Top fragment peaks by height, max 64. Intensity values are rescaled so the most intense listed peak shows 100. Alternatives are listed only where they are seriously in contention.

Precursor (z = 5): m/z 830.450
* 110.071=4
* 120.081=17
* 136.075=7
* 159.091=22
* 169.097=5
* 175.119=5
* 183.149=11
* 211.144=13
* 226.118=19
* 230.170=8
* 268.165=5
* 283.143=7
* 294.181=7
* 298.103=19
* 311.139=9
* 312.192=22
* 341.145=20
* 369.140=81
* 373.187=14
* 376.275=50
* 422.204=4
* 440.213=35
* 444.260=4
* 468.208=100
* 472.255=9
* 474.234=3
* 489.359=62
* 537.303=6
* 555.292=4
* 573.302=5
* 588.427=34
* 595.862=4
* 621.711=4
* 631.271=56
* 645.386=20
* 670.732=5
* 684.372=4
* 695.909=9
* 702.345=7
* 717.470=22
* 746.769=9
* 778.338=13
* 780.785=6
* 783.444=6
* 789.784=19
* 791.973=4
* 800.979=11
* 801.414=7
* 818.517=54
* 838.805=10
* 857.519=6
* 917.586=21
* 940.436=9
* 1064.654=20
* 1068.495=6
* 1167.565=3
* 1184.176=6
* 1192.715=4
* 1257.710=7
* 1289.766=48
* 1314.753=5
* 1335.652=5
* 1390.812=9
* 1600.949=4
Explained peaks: 175.119 is y1 +R; 940.436 is y8; 1068.495 is y9 +Q; 1167.565 is y10 +V; 1335.652 is y12 +PA; 595.862 is b6²⁺; 621.711 is b10³⁺; 670.732 is b11³⁺ +F; 746.769 is b13³⁺ +VE; 1184.176 is b14²⁺ +E; 789.784 is b14³⁺; 1257.710 is b15²⁺ +F; 838.805 is b15³⁺; 120.081 is imm(F); 136.075 is imm(Y); 159.091 is imm(W); 230.170 is tag ion
Putative IDs:
1. [+229.1629]-K[+229.1629]VFIEDVSK[+229.1629]EFVEEFIWPAVQSSALYEDR	0.90
Modified residues: a TMT 6/10/11-plex tag on the N-terminus, a TMT 6/10/11-plex tag on K1 and a TMT 6/10/11-plex tag on K9; Formula: C185[13C]12H298N39[15N]3O55; Backbone bonds with an ion: 11 of 28; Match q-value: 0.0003; Neutral mass: 4147.214 Da

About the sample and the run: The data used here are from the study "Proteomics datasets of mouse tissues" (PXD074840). This one is from Mus musculus. The protease used was trypsin. Setup: Orbitrap Exploris 240, HCD.